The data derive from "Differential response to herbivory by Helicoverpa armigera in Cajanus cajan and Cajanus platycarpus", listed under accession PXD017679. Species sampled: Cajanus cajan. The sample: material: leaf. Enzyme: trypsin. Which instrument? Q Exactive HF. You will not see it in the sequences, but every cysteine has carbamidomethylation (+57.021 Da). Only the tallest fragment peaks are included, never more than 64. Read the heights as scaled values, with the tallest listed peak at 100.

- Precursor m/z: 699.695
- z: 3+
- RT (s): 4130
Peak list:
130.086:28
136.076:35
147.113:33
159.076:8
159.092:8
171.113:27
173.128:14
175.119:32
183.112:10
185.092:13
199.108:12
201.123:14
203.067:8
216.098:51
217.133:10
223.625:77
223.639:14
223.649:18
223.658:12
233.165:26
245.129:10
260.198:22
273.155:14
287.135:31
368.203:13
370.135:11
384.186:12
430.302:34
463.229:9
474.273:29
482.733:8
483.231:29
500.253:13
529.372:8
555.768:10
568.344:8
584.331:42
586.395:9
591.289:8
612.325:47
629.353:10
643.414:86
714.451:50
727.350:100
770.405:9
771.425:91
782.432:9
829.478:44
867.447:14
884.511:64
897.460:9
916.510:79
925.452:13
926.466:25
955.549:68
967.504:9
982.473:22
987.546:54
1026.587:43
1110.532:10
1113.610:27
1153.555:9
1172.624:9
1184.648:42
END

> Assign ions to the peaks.
y1	147.113
y2	260.198
y4	430.302
y5	529.372
y6	586.395
y7	643.414
y8	714.451
y9	829.478
y10	916.510
y11	987.546
y13	1172.624
b4	483.231
b6	727.350
b8	925.452
b8 2+	463.229
b9	982.473
b10	1110.532
b10 2+	555.768
b11 2+	591.289
y1-NH3	130.086
b9-H2O 2+	482.733
a2	185.092
a8	897.460
internal TGQ	287.135
internal PNR	368.203
internal PTGQ	384.186
internal PFPTG	500.253
internal PNRPF	612.325

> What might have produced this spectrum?
DPNRPFPTGQASDAGGVGLLK
Confidence: 0.99

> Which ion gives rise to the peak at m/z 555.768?
The ion b10 2+ gives the peak at m/z 555.768; it corresponds to the first 10 residues (DPNRPFPTGQ), charge 2+.

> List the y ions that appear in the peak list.
y1, y2, y4, y5, y6, y7, y8, y9, y10, y11 and y13.

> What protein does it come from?
Coatomer subunit delta (KK1_008329, A0A151TPY4), residues 373 to 393.

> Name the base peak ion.
At m/z 727.350 the ion is b6, which denotes the first 6 residues (DPNRPF), charge 1+.